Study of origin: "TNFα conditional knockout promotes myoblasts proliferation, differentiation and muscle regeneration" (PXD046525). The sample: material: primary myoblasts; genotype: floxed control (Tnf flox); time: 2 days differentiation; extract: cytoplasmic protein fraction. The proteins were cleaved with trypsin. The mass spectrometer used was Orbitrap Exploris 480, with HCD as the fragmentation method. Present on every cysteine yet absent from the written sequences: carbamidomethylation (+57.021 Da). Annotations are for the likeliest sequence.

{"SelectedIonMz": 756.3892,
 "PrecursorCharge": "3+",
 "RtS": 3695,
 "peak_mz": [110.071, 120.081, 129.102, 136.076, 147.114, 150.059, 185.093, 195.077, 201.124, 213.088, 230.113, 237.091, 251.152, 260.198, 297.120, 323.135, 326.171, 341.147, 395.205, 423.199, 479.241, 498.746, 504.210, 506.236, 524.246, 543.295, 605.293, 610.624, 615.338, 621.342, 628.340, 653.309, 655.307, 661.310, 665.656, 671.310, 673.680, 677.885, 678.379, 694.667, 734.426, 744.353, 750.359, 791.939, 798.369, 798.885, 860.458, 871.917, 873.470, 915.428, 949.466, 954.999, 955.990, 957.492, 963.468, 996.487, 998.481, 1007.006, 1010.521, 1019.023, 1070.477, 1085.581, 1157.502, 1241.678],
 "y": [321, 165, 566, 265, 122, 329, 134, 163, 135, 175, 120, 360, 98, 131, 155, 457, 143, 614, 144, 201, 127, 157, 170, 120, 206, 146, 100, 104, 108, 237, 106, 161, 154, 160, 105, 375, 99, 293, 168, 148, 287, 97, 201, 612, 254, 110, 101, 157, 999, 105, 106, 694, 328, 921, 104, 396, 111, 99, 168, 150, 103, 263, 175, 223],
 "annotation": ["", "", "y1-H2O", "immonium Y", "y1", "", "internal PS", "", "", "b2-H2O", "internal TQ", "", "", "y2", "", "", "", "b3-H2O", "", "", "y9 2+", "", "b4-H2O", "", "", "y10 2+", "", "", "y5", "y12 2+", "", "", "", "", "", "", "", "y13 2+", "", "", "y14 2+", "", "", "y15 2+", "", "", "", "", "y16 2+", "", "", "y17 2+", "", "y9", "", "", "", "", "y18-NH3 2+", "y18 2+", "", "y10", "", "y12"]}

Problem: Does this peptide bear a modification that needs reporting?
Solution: No.

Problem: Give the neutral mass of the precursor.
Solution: 2266.146 Da = 3 × (m/z − 1.00728).

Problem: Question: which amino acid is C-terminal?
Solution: K = lysine.

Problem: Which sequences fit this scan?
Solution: ETQYYDILGVKPSASPEEIK
Est. probability: 0.99
Close rivals: -

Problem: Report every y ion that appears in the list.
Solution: y1, y2, y5, y9, y10, y12, y13, y14, y15, y16, y17 and y18.

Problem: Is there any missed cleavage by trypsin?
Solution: Missed sites: 0.

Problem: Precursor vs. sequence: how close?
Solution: The error is +3.9 ppm, given a calculated m/z of 756.3862.